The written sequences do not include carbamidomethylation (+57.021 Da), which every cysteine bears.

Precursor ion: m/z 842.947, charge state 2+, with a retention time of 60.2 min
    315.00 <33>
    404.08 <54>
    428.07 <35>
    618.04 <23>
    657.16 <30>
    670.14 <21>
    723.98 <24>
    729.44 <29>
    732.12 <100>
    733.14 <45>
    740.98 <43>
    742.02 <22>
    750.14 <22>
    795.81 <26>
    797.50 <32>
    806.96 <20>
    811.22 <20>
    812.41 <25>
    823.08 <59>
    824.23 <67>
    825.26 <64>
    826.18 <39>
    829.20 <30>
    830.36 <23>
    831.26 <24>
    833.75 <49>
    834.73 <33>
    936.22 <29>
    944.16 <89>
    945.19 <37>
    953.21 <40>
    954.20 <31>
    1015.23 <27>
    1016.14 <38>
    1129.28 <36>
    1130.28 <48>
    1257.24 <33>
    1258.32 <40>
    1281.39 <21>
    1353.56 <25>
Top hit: ADQIQNAVINTIAEGK - 0.99
PTMs: none | Elemental formula: C71H121N21O26 | Calculated monoisotopic mass: 1683.8792 Da | Matched intensity: 58% | Cleavages seen: 10 of 15 | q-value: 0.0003 | Order not shown by the fragments: V8-I9, T11-I12, A13-K16
Interpreted peaks:
315.00	b3
404.08	y4
428.07	b4
618.04	y6
670.14	b6
723.98	b7-NH3
732.12	y7
733.14	y7 iso1
740.98	b7
742.02	b7 iso1
750.14	y14++
806.96	y15++
833.75	parent-H2O++
936.22	b9-NH3
944.16	y9
945.19	y9 iso1
953.21	b9
954.20	b9 iso1
1015.23	y10
1129.28	y11
1257.24	y12
1281.39	b12
1353.56	y13-NH3

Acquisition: Proteins were subjected to digestion with trypsin. The method of fragmentation was CID. The fragment scans are low resolution (about ±0.5 m/z).